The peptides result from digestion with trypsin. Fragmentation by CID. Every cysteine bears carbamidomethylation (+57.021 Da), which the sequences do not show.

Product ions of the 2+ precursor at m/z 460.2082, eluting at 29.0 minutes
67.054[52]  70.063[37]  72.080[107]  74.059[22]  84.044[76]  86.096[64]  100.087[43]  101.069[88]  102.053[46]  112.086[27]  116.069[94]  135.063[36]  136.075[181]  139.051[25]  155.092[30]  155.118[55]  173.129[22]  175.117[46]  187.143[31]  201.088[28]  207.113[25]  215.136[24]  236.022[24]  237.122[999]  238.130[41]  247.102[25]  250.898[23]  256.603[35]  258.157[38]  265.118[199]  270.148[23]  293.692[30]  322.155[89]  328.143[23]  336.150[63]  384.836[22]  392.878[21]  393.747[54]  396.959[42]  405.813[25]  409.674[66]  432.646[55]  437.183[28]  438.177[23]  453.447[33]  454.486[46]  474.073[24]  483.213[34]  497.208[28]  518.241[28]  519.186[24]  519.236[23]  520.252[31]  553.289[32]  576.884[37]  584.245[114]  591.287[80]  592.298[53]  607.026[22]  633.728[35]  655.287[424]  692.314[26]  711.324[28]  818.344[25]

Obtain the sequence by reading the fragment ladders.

Precursor at m/z 460.2082 and 2+, hence neutral mass 918.402 Da.

From a start of water plus a proton (19.018), the y ions read from the C-terminal end:
y1 175.117: +156.099 = R
y2 322.155: +147.038 = M(+15.99)
y3 437.183: +115.028 = D
y4 584.245: +147.062 = F
y5 655.287: +71.042 = A
y6 818.344: +163.057 = Y
Interval from the last y ion to the full peptide (MH+): 101.07 = T

We read the b series from the N-terminus, starting from a proton (1.007):
b2 265.118: +264.111 = a mass that would fit T + Y
b3 336.150: +71.032 = A
b4 483.213: +147.063 = F
Remainder from the last b ion to MH+ minus water: 418.19 = an unassigned stretch

The matched sequence, TYAFDM[+15.9949]R, has a theoretical mass of 918.391 Da.

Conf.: fairly confident
Ion assignments:
mz,ion
237.122,a2
655.287,y5
265.118,b2
136.075,imm. Y
584.245,y4
322.155,y2
591.287,y5-CH4SO
409.674,y6^2+
336.150,b3
175.117,y1
483.213,b4
437.183,y3
112.086,imm. R-NH3
247.102,b2-H2O
818.344,y6
328.143,y5^2+
74.059,a1